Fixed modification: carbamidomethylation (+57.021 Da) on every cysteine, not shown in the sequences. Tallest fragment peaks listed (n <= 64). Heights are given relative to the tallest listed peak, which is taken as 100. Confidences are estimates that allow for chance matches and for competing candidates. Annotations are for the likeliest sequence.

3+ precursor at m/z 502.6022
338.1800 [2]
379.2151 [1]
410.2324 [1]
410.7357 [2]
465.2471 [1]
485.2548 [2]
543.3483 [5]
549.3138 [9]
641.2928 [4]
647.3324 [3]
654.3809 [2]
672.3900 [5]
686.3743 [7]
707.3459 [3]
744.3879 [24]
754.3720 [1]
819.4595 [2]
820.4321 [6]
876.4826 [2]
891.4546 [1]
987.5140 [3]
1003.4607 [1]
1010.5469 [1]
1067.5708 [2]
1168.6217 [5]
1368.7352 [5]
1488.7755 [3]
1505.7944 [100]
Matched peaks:
1505.7944  precursor
549.3138  y5
686.3743  y6
820.4321  b7
1168.6217  y11
1368.7352  y12
707.3459  b6
338.1800  b2
1067.5708  y10
1010.5469  y9
Best candidate: HK[Lactyl]TGPNLHGLFGR
Probability correct: 0.90
Not ruled out: -
Modified residues: lactylation on K2
Calculated mass: 1504.7899 Da
Intensity explained: 69%
Precursor neutral mass: 1504.785 Da
Order taken from the database: P5-N6, G9-R13

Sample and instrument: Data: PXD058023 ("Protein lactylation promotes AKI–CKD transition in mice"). The sample was taken from Mus musculus. Conditions of this sample: material: kidney. Cleaved with trypsin. Measured on timsTOF Pro. Charge deconvolution was applied to those fragments whose charge was readable.